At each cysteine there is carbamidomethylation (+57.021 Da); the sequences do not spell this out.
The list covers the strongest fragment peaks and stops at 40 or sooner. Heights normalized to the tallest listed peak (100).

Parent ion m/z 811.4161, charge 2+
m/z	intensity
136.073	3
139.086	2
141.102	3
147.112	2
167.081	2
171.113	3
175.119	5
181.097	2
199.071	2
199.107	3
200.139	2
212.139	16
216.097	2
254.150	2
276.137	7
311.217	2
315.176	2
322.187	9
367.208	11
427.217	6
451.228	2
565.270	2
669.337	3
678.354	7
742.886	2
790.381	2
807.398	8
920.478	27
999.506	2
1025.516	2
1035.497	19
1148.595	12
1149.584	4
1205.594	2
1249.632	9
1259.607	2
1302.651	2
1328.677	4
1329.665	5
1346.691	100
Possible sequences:
#1 M[+15.9949]KPTLDLELNEFR, probability 99%
Calculated mass: 1620.8181 Da; Share of listed intensity explained: 82%; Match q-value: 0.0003; Measured neutral mass: 1620.818 Da; Specificity: one end was not made by the enzyme; Stretches of unproven order: M1-K2
Peak assignments: y11 = 1346.69, y7 = 920.48, y8 = 1035.50, b2-CH4SO = 212.14, y9 = 1148.60, y10 = 1249.63, y2 = 322.19, y6 = 807.40, b2 = 276.14, y5 = 678.35, internal-PTLD = 427.22, y11-NH3 = 1329.67, y1 = 175.12, y11-H2O = 1328.68, internal-PT = 199.11, internal-PT-CO = 171.11, y4 = 565.27, y3 = 451.23, internal-PT-H2O = 181.10

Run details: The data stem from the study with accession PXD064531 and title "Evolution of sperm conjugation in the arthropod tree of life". Sample conditions: organism: Cuerna striata; material: spermatostyles (pooled from several males); extract: SDS-PAGE gel slice, in-gel tryptic digest; fraction: gel slice 4. The sample was digested using trypsin. The experiment used Orbitrap Fusion Lumos as its mass spectrometer.